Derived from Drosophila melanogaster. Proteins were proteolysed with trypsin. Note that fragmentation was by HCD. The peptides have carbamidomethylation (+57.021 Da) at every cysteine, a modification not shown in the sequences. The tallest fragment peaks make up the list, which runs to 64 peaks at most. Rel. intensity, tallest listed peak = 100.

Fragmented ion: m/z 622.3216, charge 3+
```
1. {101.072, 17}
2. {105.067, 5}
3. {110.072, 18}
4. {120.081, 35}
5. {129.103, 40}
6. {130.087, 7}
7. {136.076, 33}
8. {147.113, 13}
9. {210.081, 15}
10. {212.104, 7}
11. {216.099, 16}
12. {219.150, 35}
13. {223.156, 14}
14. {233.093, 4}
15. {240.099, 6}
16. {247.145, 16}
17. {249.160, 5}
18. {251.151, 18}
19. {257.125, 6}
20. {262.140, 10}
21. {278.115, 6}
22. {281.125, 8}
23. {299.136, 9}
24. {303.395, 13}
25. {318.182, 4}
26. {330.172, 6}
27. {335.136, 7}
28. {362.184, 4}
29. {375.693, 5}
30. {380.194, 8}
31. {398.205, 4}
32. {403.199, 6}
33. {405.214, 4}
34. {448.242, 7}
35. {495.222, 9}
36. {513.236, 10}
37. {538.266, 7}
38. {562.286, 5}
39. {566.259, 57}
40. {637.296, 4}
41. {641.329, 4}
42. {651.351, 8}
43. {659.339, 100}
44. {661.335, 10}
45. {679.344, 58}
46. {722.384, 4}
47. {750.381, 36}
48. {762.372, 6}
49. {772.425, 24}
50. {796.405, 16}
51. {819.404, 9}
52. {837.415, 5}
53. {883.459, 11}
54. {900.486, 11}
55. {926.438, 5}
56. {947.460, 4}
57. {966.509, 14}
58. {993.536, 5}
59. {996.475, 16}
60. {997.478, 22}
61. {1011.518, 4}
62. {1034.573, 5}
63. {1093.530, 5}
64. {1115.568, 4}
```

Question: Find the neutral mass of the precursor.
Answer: First m/z − 1.00728, then × 3: 1863.943 Da.

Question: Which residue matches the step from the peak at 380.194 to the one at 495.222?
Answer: The difference is 115.028, which corresponds to aspartate (D), residue mass 115.027.

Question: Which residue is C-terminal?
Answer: The residue is lysine (K).

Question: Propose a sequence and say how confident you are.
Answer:
* HIEDAIASQQLPNSVDK [0.99]

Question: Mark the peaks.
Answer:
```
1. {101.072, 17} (imm(Q))
2. {105.067, 5} (unknown)
3. {110.072, 18} (imm(H))
4. {120.081, 35} (unknown)
5. {129.103, 40} (y1-H2O)
6. {130.087, 7} (y1-NH3)
7. {136.076, 33} (unknown)
8. {147.113, 13} (y1)
9. {210.081, 15} (unknown)
10. {212.104, 7} (internal PN)
11. {216.099, 16} (internal SQ)
12. {219.150, 35} (unknown)
13. {223.156, 14} (a2)
14. {233.093, 4} (unknown)
15. {240.099, 6} (unknown)
16. {247.145, 16} (unknown)
17. {249.160, 5} (unknown)
18. {251.151, 18} (b2)
19. {257.125, 6} (internal QQ)
20. {262.140, 10} (y2)
21. {278.115, 6} (unknown)
22. {281.125, 8} (internal PNS-H2O)
23. {299.136, 9} (internal PNS)
24. {303.395, 13} (unknown)
25. {318.182, 4} (unknown)
26. {330.172, 6} (y6^2+)
27. {335.136, 7} (unknown)
28. {362.184, 4} (b3-H2O)
29. {375.693, 5} (b7^2+)
30. {380.194, 8} (b3)
31. {398.205, 4} (internal PNSV)
32. {403.199, 6} (unknown)
33. {405.214, 4} (unknown)
34. {448.242, 7} (y4)
35. {495.222, 9} (b4)
36. {513.236, 10} (internal PNSVD)
37. {538.266, 7} (b10-H2O^2+)
38. {562.286, 5} (y5)
39. {566.259, 57} (b5)
40. {637.296, 4} (unknown)
41. {641.329, 4} (y6-H2O)
42. {651.351, 8} (a6)
43. {659.339, 100} (y6)
44. {661.335, 10} (b6-H2O)
45. {679.344, 58} (b6)
46. {722.384, 4} (a7)
47. {750.381, 36} (b7)
48. {762.372, 6} (unknown)
49. {772.425, 24} (y7)
50. {796.405, 16} (unknown)
51. {819.404, 9} (b8-H2O)
52. {837.415, 5} (b8)
53. {883.459, 11} (y8-NH3)
54. {900.486, 11} (y8)
55. {926.438, 5} (unknown)
56. {947.460, 4} (b9-H2O)
57. {966.509, 14} (unknown)
58. {993.536, 5} (unknown)
59. {996.475, 16} (unknown)
60. {997.478, 22} (unknown)
61. {1011.518, 4} (y9-NH3)
62. {1034.573, 5} (unknown)
63. {1093.530, 5} (b10)
64. {1115.568, 4} (y10)
```

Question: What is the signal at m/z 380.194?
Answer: m/z 380.194 = b3; the first 3 residues (HIE), charge 1+.